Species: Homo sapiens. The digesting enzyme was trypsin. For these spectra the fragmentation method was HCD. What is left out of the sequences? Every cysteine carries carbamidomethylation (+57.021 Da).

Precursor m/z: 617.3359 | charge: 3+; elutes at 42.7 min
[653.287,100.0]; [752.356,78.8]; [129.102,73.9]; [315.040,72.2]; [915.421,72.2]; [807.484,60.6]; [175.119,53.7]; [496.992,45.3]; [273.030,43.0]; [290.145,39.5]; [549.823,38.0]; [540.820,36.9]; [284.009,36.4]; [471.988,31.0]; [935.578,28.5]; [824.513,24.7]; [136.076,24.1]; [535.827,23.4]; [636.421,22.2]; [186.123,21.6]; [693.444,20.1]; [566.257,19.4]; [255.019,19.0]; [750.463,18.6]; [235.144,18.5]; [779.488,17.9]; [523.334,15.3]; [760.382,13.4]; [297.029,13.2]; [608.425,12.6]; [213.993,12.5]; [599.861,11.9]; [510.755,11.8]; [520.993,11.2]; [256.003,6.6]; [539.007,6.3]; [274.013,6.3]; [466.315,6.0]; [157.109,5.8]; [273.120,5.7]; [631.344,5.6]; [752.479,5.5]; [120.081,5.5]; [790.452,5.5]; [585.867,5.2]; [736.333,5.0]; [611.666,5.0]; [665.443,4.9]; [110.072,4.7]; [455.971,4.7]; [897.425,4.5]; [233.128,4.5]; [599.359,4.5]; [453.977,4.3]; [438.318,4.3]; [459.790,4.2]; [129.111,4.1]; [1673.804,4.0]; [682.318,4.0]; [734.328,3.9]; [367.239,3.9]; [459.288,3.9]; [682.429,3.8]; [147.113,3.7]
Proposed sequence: RPIVGLGGGKYVSFEDR [very high]
Formula: C83H132N24O24
Monoisotopic mass: 1848.9846 Da
Precursor mass error: +0.7 ppm
Share of listed intensity explained: 57%
Backbone bonds with an ion: 12 of 16
Protein: Four and a half LIM domains protein 3 (FHL3, Q13643)
Species: Homo sapiens
Residues whose order the peaks leave open: R1-V4, F14-E15
Matched peaks:
y5 653.29
y6 752.36
y7 915.42
b9 807.48
y1 175.12
y2 290.15
b11²⁺ 549.82
b11-H2O²⁺ 540.82
b10 935.58
imm Y 136.08
b6 636.42
int. GK 186.12
b7 693.44
y4 566.26
b8 750.46
a9 779.49
b5 523.33
a6 608.43
b4 466.32
y1-H2O 157.11
y2-NH3 273.12
imm F 120.08
b9-NH3 790.45
precursor-NH3³⁺ 611.67
a7 665.44
b12²⁺ 599.36
a4 438.32
b10-H2O²⁺+i 459.79
a1 129.11
b10-H2O²⁺ 459.29